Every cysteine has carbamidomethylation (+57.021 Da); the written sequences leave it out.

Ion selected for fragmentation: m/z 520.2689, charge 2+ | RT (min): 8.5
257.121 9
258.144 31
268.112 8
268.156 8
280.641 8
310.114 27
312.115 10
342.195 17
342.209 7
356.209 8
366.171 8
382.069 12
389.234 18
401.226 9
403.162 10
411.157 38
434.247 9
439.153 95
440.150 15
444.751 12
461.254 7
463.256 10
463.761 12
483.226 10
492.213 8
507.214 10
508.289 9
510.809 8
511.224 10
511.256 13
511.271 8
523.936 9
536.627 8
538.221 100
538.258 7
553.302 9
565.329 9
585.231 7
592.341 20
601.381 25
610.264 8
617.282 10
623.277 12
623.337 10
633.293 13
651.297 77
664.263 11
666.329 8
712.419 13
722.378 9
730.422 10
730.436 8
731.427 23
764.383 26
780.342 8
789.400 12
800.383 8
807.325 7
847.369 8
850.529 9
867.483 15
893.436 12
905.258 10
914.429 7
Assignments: 538.221 b5, 439.153 b4, 651.297 b6, 411.157 a4, 258.144 y2-H2O, 310.114 b3, 764.383 b7, 601.381 y5, 389.234 y3, 867.483 y7, 633.293 b6-H2O, 712.419 y6-H2O, 893.436 b8, 434.247 y7++, 730.436 y6, 366.171 int HEV, 511.271 parent-H2O++
Top hit: DGHEVILEK
Reliability: 99%
Modified residues: none
Explained intensity: 53%
Bond coverage: 7 of 8
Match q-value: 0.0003

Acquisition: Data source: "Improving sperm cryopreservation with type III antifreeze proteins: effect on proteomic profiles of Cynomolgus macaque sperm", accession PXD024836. Experimental condition: organism: Macaca fascicularis; material: sperm. Enzyme: trypsin. Which instrument? timsTOF Pro.